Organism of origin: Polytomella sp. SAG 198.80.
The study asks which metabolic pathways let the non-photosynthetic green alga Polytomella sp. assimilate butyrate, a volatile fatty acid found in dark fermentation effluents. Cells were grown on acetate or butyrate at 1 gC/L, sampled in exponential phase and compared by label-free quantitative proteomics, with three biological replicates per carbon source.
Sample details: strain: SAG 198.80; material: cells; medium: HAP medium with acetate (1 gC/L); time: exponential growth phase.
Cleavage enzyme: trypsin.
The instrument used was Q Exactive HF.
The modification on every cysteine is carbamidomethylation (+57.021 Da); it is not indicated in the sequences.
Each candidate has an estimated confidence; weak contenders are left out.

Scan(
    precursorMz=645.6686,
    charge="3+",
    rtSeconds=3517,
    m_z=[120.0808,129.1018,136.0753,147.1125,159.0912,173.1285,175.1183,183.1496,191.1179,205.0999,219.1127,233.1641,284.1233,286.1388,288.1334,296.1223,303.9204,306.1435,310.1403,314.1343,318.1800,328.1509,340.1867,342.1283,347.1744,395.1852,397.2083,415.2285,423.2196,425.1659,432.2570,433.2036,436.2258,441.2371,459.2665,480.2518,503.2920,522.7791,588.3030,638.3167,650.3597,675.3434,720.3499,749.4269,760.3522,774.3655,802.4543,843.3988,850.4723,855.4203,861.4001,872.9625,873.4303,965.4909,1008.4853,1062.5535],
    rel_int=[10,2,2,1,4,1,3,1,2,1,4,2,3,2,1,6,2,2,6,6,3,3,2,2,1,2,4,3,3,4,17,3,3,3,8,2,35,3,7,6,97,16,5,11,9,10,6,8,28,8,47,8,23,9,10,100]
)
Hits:
#1 FAVDPETLPDTVFASIGR	99%
Monoisotopic mass: 1933.9785 Da
Error: +2.8 ppm
Protein: Uncharacterized protein (PPAR00522_LOCUS6147, A0A7S0YGV5)
Annotation: 175.1183 -> y1 | 432.2570 -> y4 | 503.2920 -> y5 | 650.3597 -> y6 | 749.4269 -> y7 | 850.4723 -> y8 | 965.4909 -> y9 | 1062.5535 -> y10 | 219.1127 -> b2 | 318.1800 -> b3 | 433.2036 -> b4 | 760.3522 -> b7 | 873.4303 -> b8 | 415.2285 -> y4-NH3 | 522.7791 -> y10-H2O++ | 855.4203 -> b8-H2O | 191.1179 -> a2 | 286.1388 -> internal-AVD | 288.1334 -> internal-FAS-H2O | 296.1223 -> internal-PDT-H2O | 306.1435 -> internal-FAS | 310.1403 -> internal-PET-H2O | 314.1343 -> internal-PDT | 328.1509 -> internal-PET | 342.1283 -> internal-DPE | 120.0808 -> immonium F
Probable second peptide in the scan: GPELLTMWFGESEANVR (3+, m/z 645.98): 284.1233 -> b3 | 397.2083 -> b4 | 459.2665 -> y4 | 675.3434 -> y6 | 861.4001 -> y8